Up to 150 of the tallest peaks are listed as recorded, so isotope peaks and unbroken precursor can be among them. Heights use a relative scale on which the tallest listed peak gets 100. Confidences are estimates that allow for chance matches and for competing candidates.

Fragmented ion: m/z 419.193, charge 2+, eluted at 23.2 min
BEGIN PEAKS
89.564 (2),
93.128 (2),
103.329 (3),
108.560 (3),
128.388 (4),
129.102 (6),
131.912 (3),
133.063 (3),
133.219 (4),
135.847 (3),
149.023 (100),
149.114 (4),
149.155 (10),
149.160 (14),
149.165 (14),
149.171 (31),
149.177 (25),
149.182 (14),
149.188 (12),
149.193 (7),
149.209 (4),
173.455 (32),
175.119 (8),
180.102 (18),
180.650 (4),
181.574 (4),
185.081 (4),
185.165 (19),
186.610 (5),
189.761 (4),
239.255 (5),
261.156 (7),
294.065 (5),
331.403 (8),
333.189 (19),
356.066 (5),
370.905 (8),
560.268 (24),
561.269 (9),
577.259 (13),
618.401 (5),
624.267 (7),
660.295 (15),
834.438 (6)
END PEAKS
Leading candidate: IM[Oxidation]EDTGR 0.90
Modifications: oxidation on M2
Formula: C32H56N10O14S
Calculated mass: 836.3698 Da
Explained intensity: 11%
Backbone bonds with an ion: 3 of 6
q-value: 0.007
Source protein: DUF2179 domain-containing protein (HMPREF0397_1380, D5RDU5)
Neutral mass: 836.371 Da
Ion assignments: y1+ 175.12 | y3+ 333.19 | y5+ 577.26 | y6-CH4SO+ 660.30

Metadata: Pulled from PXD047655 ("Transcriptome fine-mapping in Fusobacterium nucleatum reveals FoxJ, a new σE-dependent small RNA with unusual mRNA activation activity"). Sample origin: Fusobacterium nucleatum subsp. nucleatum ATCC 23726. Sample details: strain: ATCC 23726; material: cells; genome: NZ_CP028109.1. For digestion, trypsin was used. Instrument: Orbitrap Fusion; fragmentation: HCD.